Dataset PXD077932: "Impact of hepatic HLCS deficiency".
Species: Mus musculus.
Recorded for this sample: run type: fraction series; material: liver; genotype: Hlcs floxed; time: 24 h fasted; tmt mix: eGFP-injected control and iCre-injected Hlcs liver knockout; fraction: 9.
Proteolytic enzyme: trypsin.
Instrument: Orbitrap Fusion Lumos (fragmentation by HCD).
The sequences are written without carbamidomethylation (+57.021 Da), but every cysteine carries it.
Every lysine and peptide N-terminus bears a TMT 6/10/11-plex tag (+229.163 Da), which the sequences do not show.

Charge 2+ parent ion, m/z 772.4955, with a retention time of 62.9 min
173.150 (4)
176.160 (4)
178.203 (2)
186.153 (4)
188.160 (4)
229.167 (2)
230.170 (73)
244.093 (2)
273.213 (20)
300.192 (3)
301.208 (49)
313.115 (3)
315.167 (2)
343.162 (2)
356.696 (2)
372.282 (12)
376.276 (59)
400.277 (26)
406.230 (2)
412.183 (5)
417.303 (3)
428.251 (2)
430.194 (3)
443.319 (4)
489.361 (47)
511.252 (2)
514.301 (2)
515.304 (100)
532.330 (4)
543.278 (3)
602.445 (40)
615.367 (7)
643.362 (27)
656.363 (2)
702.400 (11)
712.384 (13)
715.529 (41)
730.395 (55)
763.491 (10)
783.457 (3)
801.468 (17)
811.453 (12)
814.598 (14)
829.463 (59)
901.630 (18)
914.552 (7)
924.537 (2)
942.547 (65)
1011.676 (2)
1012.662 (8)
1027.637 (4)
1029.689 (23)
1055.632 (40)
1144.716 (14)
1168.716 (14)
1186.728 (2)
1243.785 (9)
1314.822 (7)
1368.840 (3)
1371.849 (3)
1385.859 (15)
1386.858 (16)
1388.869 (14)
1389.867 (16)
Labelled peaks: 376.276 y1 +K; 489.361 y2 +L; 602.445 y3 +L; 715.529 y4 +L; 814.598 y5 +V; 901.630 y6 +S; 1029.689 y7 +Q; 1144.716 y8 +D; 1243.785 y9 +V; 301.208 b1 +A; 400.277 b2 +V; 515.304 b3 +D; 643.362 b4 +Q; 730.395 b5 +S; 829.463 b6 +V; 942.547 b7 +L; 1055.632 b8 +L; 1168.716 b9 +L; 1011.676 y7-H2O; 1012.662 y7-NH3; 712.384 b5-H2O; 811.453 b6-H2O; 924.537 b7-H2O; 273.213 a1; 372.282 a2; 615.367 a4; 702.400 a5; 801.468 a6; 914.552 a7; 1027.637 a8; 763.491 precursor-H2O++; 244.093 internal-DQ; 300.192 internal-SVL; 315.167 internal-QSV; 343.162 internal-VDQ; 428.251 internal-QSVL; 430.194 internal-VDQS; 230.170 intact tag
Best match: AVDQSVLLLK (0.99)
Modifications: only the fixed ones
Mass error: +0.9 ppm
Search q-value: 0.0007